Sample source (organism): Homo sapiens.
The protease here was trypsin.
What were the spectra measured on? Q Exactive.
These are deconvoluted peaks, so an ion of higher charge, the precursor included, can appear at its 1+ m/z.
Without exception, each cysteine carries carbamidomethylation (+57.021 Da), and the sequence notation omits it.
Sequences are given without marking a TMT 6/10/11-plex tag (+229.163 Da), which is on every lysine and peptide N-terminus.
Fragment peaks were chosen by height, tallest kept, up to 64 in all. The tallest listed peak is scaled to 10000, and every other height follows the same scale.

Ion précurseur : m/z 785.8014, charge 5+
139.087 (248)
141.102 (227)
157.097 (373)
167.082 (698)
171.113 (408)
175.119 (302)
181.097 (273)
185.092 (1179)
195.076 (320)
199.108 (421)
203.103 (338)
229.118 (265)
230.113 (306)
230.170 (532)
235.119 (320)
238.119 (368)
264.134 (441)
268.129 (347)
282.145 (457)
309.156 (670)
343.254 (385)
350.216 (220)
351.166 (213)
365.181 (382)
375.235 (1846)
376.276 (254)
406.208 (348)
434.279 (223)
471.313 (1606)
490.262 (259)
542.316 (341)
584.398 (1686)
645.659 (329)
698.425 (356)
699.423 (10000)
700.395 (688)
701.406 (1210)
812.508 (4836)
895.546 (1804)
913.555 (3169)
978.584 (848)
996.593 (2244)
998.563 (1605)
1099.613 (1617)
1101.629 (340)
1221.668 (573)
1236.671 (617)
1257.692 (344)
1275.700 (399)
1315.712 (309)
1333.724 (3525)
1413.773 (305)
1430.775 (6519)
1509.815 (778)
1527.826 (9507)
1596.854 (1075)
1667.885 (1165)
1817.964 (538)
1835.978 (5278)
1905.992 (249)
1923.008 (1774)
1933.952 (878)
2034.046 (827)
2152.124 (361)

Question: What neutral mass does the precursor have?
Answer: It comes to 3923.971 Da, via (m/z − 1.00728) × 5.

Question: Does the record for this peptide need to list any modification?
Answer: Yes. Modification list: phosphorylation on S22.

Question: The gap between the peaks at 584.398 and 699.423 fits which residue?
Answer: The separation is 115.025, consistent with aspartate (D) at residue mass 115.027.

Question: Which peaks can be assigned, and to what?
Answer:
175.12 y1 +R
375.24 y3 +LS
490.26 y4 +D
700.40 y6 +PL
998.56 y9 +GQI
1099.61 y10 +T
1236.67 y11 +H
1333.72 y12 +P
1430.78 y13 +P
1527.83 y14 +P
1933.95 y18
343.25 b1 +I
471.31 b3 +GA
584.40 b4 +L
699.42 b5 +D
812.51 b6 +L
913.56 b7 +T
1101.63 b9 +TS
1275.70 b11 +SS
1315.71 y12-H2O
1509.82 y14-H2O
1596.85 y15-H3PO4
1667.89 y16-H3PO4
1835.98 y18-H3PO4
1923.01 y19-H3PO4
2152.12 y21-H3PO4
895.55 b7-H2O
996.59 b8-H2O
1257.69 b11-H2O
157.10 SP-CO internal
167.08 SP-H2O internal
171.11 PT-CO internal
181.10 PT-H2O internal
185.09 SP internal
199.11 PT internal
203.10 TT internal
229.12 LD internal
230.11 TQ internal
235.12 PH internal
230.17 whole tag

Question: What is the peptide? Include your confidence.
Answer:
1. IGALDLTTSSSPTTTTQSPAAS(+79.97)PPPHTGQIPLDLSR | high

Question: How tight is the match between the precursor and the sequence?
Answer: The computed m/z is 785.8017; the error is therefore -0.4 ppm.

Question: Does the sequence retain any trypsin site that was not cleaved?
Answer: Zero missed sites.